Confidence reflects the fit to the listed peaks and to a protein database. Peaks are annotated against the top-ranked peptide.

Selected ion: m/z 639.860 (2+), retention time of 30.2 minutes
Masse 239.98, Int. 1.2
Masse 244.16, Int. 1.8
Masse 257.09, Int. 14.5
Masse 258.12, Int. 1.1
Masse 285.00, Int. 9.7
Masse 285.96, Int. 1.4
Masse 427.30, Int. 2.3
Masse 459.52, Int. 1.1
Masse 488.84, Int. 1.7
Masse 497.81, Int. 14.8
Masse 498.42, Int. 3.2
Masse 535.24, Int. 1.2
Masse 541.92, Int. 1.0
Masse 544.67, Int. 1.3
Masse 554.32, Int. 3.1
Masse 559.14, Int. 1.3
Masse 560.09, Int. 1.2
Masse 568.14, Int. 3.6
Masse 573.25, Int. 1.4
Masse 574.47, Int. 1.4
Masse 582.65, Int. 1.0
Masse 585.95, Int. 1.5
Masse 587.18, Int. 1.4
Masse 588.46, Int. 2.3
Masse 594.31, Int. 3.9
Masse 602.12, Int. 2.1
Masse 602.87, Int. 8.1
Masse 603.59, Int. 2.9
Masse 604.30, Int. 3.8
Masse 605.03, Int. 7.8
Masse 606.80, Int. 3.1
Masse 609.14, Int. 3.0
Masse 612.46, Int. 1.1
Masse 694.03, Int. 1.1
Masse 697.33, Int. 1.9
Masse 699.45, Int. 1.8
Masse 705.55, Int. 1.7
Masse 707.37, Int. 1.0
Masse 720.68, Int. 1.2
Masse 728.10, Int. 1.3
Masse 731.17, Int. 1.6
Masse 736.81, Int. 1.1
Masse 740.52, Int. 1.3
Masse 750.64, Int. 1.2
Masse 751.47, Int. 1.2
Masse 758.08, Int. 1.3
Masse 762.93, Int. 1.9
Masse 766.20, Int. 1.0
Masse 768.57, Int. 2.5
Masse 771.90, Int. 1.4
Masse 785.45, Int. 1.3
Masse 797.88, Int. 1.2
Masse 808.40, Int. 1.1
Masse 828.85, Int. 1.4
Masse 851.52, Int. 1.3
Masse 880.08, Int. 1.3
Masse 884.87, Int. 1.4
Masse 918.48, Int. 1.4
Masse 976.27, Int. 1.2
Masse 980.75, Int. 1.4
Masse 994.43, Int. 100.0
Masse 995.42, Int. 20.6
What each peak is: 568.14 (y5) | 768.57 (y7 +EA) | 994.43 (y9 +PE) | 497.81 (y9 2+) | 554.32 (y10 2+ +I) | 285.00 (b2 +(cam)-NI) | 257.09 (a2) | 995.42 (y9 M+1)
Peptide call: (cam)-NIPEEAPVKPK
How sure: low

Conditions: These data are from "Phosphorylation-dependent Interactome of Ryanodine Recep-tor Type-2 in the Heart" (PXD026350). Organism(s): Mus musculus. Conditions of this sample: material: heart ventricle lysate. Proteolysis was carried out with trypsin. Mass spectrometer: LTQ Orbitrap Discovery. Fragmentation method: CID. Fragment tolerance: 0.5 m/z.